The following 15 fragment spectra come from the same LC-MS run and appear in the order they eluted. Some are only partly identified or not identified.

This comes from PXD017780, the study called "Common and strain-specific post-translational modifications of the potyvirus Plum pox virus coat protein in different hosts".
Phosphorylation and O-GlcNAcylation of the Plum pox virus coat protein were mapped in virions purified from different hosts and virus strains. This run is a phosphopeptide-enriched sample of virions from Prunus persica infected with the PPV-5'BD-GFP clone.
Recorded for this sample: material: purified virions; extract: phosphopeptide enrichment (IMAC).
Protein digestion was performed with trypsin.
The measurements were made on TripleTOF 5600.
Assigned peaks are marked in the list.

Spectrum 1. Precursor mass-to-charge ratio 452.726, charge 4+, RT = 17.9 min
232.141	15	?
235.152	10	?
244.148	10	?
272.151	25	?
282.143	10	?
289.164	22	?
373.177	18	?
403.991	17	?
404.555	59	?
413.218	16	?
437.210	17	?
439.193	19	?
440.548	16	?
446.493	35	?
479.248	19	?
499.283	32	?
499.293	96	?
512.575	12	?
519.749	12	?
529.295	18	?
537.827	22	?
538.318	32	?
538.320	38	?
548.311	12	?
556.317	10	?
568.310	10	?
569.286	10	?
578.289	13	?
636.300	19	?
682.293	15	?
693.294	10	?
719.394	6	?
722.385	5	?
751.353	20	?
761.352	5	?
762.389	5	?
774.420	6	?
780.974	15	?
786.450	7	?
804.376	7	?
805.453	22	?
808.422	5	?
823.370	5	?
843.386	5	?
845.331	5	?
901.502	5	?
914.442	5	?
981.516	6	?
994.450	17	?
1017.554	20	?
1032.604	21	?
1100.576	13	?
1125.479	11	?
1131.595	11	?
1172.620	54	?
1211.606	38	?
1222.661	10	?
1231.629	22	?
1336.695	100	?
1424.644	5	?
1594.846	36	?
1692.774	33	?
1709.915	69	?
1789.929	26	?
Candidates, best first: none found

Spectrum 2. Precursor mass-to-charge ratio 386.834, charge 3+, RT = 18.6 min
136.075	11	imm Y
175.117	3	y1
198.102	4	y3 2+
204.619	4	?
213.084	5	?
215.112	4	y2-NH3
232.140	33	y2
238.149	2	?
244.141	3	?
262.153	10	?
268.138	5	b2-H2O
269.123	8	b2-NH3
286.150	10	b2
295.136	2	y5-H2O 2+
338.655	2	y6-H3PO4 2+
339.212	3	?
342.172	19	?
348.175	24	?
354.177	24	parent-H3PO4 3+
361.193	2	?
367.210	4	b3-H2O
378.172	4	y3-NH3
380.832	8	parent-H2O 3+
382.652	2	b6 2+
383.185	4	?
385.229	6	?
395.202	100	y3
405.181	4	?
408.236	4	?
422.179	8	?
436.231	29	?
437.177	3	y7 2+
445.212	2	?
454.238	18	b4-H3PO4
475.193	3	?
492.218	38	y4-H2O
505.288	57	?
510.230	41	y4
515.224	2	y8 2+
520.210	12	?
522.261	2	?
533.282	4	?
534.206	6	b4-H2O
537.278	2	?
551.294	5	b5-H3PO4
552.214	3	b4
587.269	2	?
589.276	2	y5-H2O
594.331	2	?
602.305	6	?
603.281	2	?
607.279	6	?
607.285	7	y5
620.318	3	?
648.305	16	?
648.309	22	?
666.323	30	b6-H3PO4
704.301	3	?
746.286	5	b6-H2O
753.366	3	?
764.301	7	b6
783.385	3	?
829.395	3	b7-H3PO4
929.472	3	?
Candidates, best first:
1. ERVS(+79.97)PDYGR, probability 0.99
Stretches of unproven order: V3-S4

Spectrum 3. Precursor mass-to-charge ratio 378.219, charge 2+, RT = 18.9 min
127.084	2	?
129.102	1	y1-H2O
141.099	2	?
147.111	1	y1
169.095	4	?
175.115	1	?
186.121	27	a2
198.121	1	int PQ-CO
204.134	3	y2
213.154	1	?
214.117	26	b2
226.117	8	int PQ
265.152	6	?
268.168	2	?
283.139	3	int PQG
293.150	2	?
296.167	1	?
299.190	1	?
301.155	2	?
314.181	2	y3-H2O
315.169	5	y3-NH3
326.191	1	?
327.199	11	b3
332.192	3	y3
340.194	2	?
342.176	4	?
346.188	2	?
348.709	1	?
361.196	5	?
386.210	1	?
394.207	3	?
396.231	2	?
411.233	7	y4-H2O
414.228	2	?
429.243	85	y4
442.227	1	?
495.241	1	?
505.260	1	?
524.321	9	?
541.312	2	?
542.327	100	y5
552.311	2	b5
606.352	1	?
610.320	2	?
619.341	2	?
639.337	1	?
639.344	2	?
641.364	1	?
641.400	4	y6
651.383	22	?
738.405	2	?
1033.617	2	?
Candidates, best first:
1. NVIPQGK, probability 0.95
Stretches of unproven order: none

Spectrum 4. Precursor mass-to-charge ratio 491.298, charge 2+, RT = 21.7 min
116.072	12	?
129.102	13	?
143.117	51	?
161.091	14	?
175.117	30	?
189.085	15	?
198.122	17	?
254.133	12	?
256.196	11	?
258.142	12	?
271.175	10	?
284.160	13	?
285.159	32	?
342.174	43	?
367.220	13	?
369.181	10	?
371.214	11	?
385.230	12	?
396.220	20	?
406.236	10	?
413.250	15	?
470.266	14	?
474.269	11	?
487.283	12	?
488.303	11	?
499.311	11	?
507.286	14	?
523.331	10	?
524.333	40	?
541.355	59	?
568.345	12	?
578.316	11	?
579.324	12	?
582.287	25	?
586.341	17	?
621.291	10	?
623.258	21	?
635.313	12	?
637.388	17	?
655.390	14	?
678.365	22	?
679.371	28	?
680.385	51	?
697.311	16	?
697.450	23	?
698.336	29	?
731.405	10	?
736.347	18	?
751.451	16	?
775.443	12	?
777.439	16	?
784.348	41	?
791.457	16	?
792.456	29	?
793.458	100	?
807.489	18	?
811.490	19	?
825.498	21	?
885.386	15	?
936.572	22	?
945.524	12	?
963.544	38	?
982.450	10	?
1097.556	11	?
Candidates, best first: unknown

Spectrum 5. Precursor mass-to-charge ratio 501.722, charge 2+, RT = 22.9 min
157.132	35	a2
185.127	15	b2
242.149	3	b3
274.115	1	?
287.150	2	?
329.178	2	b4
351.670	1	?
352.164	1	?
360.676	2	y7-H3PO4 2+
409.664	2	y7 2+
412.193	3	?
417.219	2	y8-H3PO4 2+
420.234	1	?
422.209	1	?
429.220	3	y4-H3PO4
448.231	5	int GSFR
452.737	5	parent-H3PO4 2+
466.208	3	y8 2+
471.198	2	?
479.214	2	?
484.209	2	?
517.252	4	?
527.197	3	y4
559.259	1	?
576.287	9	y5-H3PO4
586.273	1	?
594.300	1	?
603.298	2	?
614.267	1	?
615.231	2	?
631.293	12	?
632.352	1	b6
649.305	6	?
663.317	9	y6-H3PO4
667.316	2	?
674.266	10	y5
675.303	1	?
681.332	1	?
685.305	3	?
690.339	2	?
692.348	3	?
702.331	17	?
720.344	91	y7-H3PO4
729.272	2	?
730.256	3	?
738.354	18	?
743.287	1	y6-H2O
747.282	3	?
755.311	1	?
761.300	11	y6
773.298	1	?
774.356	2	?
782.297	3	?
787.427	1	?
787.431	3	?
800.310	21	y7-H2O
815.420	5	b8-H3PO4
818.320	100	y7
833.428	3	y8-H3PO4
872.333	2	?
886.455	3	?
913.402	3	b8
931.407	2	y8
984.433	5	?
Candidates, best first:
1. ALGSFRS(+79.97)NA, probability 0.99
Stretches of unproven order: S7-N8

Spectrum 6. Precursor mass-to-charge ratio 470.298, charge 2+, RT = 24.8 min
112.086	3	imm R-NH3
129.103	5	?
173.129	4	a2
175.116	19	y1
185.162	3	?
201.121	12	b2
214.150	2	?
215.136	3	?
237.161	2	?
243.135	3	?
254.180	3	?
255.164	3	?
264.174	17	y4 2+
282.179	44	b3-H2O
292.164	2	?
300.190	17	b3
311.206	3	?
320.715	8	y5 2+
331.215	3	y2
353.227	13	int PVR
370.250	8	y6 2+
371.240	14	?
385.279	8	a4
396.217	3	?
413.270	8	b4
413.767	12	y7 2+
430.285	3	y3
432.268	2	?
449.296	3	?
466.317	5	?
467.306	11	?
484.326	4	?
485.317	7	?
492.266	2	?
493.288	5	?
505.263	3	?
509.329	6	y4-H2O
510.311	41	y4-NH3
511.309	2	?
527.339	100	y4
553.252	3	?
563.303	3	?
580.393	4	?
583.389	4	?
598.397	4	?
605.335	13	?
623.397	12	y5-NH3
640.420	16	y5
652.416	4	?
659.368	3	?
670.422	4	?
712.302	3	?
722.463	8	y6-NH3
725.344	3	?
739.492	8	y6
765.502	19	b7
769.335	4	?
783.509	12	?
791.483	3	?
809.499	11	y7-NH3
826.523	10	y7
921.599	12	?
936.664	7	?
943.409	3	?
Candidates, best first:
1. LSVIPVRR, probability 0.90
Stretches of unproven order: none

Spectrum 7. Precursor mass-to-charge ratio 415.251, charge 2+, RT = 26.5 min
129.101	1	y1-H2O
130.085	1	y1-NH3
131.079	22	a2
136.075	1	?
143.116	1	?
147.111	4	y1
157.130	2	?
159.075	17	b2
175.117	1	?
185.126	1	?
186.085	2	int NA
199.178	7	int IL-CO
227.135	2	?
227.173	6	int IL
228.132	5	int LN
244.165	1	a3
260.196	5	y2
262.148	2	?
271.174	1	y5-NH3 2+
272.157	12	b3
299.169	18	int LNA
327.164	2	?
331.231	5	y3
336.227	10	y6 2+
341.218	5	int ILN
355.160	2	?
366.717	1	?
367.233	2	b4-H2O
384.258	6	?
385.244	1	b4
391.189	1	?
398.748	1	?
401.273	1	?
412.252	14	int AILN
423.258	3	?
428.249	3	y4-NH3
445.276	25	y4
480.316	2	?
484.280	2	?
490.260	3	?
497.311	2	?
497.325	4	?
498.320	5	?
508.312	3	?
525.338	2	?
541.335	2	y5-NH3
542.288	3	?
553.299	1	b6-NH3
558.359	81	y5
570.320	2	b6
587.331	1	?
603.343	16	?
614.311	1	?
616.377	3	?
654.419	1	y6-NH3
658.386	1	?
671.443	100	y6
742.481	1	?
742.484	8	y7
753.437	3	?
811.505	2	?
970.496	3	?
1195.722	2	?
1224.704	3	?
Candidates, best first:
1. SAILNAIK, probability 0.90
Stretches of unproven order: none

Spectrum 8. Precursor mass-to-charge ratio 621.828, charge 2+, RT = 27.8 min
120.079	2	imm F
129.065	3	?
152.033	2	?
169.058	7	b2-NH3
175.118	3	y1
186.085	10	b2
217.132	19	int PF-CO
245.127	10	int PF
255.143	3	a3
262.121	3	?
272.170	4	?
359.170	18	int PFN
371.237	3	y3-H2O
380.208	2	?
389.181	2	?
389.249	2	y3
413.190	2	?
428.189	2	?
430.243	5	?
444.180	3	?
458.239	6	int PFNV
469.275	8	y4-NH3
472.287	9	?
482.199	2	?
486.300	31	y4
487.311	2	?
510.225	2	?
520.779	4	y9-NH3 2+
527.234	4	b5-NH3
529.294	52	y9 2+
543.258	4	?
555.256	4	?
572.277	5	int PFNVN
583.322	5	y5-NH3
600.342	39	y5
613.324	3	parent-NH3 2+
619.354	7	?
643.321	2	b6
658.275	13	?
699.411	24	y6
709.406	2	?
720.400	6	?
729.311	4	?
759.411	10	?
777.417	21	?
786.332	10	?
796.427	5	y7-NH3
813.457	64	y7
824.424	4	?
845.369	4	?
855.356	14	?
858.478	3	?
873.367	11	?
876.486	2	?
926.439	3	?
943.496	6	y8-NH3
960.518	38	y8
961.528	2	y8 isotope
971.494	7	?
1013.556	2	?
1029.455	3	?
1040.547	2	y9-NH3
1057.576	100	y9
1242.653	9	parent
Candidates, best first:
1. GQPFNVNPTLR, probability 0.99
Stretches of unproven order: G1-Q2, T9-L10

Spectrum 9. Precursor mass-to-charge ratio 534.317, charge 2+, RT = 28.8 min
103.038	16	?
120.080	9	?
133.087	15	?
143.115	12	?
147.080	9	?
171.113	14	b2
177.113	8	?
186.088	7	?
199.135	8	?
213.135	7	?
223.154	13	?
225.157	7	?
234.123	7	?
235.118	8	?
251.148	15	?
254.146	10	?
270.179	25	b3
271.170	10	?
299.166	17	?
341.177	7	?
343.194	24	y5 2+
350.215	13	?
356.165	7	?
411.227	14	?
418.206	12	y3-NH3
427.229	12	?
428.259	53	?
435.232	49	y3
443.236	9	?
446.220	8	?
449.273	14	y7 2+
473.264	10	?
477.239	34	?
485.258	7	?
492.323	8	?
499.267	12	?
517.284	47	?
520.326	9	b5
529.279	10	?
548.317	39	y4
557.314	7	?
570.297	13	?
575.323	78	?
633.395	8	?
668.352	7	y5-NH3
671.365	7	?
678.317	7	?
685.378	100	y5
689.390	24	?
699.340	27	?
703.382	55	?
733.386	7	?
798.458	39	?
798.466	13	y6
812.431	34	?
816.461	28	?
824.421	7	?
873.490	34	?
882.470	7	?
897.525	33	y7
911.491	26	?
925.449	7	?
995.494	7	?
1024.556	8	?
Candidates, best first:
1. AVVIHIPYR, probability 0.80

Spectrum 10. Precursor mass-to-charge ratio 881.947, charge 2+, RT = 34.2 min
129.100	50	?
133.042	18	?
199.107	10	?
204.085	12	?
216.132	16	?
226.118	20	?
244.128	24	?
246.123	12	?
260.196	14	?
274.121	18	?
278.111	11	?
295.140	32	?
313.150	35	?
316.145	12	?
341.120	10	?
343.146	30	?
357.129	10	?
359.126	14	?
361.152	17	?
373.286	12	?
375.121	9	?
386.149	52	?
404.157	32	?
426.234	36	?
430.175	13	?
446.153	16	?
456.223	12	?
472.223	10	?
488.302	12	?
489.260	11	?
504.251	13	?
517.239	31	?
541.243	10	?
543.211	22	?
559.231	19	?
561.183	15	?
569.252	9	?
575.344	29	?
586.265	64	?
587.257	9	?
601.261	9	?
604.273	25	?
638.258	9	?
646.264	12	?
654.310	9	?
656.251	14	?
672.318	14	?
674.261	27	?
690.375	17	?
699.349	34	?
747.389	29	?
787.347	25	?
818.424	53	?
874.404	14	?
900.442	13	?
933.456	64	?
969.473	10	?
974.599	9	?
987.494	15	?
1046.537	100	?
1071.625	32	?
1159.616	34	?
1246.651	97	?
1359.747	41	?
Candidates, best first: no confident match

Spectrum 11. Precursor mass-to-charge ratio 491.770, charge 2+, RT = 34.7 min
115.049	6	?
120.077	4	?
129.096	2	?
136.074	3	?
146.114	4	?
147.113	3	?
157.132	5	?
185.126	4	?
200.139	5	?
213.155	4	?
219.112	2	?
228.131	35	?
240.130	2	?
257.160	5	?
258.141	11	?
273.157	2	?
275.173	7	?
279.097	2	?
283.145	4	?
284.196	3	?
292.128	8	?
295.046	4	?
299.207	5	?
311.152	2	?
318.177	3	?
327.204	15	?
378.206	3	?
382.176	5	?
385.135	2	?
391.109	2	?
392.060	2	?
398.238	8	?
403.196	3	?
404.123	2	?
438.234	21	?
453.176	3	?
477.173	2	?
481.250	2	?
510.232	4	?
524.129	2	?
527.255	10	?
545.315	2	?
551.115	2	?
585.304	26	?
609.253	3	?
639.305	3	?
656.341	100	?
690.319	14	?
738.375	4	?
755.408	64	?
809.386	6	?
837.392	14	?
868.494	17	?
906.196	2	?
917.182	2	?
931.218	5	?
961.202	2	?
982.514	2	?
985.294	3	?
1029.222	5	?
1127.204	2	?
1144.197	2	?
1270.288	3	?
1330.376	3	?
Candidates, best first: no confident match

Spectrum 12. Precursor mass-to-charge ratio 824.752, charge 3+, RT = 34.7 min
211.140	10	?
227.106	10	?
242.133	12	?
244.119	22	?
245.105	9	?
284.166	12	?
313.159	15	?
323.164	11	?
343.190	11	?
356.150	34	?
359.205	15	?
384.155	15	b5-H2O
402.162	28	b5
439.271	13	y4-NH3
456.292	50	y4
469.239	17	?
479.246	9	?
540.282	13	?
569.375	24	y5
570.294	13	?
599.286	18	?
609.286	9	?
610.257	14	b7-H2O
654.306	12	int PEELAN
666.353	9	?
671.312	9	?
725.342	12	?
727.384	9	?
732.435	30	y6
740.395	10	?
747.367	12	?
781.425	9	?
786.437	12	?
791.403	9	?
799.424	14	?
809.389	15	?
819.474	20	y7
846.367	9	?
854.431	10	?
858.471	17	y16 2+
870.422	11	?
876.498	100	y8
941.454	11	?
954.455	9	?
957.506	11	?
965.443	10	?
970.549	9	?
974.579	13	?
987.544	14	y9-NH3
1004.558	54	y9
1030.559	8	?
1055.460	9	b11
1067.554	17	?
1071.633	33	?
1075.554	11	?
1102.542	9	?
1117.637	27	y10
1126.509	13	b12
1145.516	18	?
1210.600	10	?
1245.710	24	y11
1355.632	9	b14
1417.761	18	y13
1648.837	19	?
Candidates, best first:
1. AGDSAPEELANATQLQGSYLPIAR, probability 0.99
Stretches of unproven order: A1-A5, P6-E8, L9-N11, P21-R24

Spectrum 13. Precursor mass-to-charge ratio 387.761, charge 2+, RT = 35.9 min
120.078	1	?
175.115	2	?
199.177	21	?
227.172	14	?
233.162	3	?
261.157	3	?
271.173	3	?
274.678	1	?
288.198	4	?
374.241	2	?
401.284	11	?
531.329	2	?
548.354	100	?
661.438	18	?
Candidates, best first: no peptide assigned

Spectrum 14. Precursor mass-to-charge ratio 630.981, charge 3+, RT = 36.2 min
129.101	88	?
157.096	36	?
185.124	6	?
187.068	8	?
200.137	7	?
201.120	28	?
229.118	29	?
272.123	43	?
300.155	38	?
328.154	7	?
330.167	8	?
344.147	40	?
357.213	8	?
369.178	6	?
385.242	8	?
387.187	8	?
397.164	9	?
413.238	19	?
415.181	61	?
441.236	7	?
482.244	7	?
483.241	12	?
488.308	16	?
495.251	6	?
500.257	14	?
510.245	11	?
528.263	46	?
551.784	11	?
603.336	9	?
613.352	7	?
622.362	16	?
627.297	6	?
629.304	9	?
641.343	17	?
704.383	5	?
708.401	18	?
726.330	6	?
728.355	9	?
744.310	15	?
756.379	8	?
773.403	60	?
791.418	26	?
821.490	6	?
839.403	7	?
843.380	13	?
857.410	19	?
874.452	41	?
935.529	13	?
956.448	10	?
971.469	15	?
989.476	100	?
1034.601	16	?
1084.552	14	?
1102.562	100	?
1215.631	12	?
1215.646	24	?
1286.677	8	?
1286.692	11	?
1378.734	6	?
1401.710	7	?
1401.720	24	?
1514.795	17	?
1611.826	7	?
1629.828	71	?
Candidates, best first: unknown

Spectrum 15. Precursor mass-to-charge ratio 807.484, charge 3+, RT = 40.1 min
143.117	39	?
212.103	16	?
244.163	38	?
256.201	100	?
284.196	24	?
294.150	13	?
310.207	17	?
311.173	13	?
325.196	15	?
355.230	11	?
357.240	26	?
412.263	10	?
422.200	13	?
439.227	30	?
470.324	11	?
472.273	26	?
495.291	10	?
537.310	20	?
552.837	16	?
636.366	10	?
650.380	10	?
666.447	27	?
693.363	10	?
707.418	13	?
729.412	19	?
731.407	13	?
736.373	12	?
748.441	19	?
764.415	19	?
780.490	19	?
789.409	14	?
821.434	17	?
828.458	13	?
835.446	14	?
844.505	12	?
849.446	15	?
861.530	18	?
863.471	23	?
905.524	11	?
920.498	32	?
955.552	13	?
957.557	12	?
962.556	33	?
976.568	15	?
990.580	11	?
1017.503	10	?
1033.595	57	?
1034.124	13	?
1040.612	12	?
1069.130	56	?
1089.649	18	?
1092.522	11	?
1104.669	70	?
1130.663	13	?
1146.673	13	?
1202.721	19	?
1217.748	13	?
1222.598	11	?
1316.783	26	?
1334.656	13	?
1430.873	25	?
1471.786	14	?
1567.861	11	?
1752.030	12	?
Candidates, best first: unidentified